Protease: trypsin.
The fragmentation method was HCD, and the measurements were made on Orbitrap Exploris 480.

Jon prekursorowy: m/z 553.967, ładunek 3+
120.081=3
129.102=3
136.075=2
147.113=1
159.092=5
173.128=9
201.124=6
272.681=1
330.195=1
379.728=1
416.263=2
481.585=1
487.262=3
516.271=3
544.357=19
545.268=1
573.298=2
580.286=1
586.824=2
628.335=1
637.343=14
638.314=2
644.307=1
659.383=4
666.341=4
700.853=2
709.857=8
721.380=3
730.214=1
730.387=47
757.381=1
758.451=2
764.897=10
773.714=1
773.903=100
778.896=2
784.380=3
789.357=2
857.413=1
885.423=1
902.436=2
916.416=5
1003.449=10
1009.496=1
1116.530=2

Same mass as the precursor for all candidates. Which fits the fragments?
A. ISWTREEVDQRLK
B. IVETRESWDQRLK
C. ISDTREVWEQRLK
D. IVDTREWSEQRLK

Answer A: ISWTREEVDQRLK.

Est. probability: 0.99
Fragment ions: y1-18 (129.10), y1 (147.11), immonium W (159.09), a2 (173.13), b2 (201.12), y4^2 (272.68), y5^2 (330.20), y6^2 (379.73), y11^3 (487.26), y12^3 (516.27), y4 (544.36), y9^2 (586.82), y10-18^2 (628.34), y10^2 (637.34), y5 (659.38), b11^2 (700.85), y11-18^2 (721.38), y11^2 (730.39), b12^2 (757.38), y6 (758.45), y12-18^2 (764.90), y12^2 (773.90), b7 (902.44), b9 (1116.53)